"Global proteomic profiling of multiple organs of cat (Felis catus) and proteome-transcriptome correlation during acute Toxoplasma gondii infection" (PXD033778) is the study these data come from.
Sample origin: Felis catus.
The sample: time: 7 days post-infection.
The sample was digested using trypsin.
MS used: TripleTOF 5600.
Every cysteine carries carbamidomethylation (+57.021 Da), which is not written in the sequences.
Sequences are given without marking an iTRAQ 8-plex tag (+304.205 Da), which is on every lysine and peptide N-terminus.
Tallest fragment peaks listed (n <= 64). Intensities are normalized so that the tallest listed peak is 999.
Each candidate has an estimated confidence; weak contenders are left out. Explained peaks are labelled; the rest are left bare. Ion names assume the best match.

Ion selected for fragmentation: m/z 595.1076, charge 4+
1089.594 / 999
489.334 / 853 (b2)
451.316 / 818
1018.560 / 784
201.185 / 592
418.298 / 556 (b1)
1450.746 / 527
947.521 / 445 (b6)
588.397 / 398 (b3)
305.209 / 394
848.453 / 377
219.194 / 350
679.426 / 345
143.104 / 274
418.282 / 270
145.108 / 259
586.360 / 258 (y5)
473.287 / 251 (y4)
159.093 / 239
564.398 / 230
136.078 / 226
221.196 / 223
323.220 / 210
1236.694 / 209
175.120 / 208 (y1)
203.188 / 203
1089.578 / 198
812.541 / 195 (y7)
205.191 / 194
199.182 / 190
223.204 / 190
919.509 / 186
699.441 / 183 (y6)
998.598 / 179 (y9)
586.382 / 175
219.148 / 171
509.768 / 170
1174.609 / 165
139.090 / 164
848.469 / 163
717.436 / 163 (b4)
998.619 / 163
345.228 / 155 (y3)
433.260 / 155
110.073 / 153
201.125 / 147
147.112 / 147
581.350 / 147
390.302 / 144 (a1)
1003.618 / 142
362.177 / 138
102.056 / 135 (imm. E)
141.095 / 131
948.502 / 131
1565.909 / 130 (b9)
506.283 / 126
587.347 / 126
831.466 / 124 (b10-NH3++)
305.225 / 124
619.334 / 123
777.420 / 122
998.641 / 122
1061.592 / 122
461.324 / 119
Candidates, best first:
#1 LAVEETKGELLLQLGR (99%)
Modifications: only the fixed ones | Precursor error: -7.9 ppm | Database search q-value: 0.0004 | Protein: N-alpha-acetyltransferase 15, NatA auxiliary subunit (NAA15, A0ABI7VRR0) | Residues: 224-239 | Measured neutral mass: 2376.401 Da | Order not shown by the fragments: E5-T6, G8-E9, L14-G15